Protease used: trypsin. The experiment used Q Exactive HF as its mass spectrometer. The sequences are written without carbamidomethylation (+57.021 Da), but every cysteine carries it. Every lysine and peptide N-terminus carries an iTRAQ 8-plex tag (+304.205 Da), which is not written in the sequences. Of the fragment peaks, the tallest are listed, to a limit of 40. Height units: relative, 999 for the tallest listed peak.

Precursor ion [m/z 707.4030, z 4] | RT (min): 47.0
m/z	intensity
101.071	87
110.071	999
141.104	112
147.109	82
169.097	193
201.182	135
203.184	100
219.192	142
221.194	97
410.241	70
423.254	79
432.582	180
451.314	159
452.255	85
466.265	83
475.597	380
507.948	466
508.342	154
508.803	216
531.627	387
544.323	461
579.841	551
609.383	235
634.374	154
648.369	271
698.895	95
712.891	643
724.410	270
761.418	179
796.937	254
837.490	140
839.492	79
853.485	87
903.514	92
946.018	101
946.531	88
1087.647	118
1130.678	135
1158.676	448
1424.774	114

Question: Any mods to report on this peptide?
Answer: No modification to report.

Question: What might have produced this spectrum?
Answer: RLEAELAAHEPAIQGVLDTGK, 0.99

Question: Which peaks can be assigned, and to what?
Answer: 451.314 y1; 508.342 y2; 609.383 y3; 724.410 y4; 837.490 y5; 903.514 b5; 508.803 b6²⁺; 1087.647 b7; 544.323 b7²⁺; 1158.676 b8; 579.841 b8²⁺; 648.369 b9²⁺; 432.582 b9³⁺; 1424.774 b10; 712.891 b10²⁺; 475.597 b10³⁺; 761.418 b11²⁺; 507.948 b11³⁺; 796.937 b12²⁺; 531.627 b12³⁺; 853.485 b13²⁺; 946.018 b15²⁺; 1130.678 a8; 169.097 int PA; 410.241 int PAIQ; 101.071 imm(Q); 110.071 imm(H)